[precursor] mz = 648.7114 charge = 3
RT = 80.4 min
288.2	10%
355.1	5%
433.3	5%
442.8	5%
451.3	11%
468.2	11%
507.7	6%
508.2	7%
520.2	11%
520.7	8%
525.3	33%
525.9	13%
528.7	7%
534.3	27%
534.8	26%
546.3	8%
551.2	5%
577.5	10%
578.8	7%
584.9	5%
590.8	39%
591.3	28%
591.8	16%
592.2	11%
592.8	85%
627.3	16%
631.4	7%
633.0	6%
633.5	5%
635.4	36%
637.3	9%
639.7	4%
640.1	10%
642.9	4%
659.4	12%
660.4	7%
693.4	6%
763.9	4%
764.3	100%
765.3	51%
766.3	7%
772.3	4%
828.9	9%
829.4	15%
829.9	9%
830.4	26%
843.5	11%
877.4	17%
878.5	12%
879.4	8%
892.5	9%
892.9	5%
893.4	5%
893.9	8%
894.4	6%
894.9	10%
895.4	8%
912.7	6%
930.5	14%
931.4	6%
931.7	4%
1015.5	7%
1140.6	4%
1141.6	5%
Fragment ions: 288.2 (y2), 764.3 (y6), 877.4 (y7), 507.7 (y8++), 551.2 (y9++), 433.3 (b1), 546.3 (b2), 659.4 (b3), 843.5 (b5), 930.5 (b6), 534.3 (b7++), 590.8 (b8++), 829.4 (b12++), 525.3 (b7-H2O++), 631.4 (a3), 765.3 (y6 M+1), 931.4 (b6 M+1)
Candidate: (tmtpro)-QILIASHLPSYELR
How sure: 0.99
Chemical formula: C83[13C]7H147N21[15N]2O24 | Calculated monoisotopic mass: 1943.1165 Da | Precursor error: -2.1 ppm | Cleavages seen: 8 of 13 | Source protein: Acetyl-CoA carboxylase 2 (ACACB, O00763) | Observed mass: 1943.112 Da | Stretches of unproven order: I4-A5, P9-E12, L13-R14

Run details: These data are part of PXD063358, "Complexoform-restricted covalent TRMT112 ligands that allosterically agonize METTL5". Sample source (organism): Homo sapiens. Sample conditions: strain: Ramos; material: cells; extract: streptavidin enrichment of probe-labelled proteins (protein-directed ABPP); method: TMT multiplex, MS3, Orbitrap; multiplexed conditions: DMSO or competitors FWG-1A, FWG-1B, FWG-2A, FWG-2B (50 µM, 3 h) followed by alkyne probes FWG-3A, FWG-3B, FWG-4A, FWG-4B (10 µM, 1 h); fraction: 09. Protease for the digest: trypsin. Fragmentation was carried out by CID. Low-resolution MS/MS; allow 0.5 m/z on fragment masses.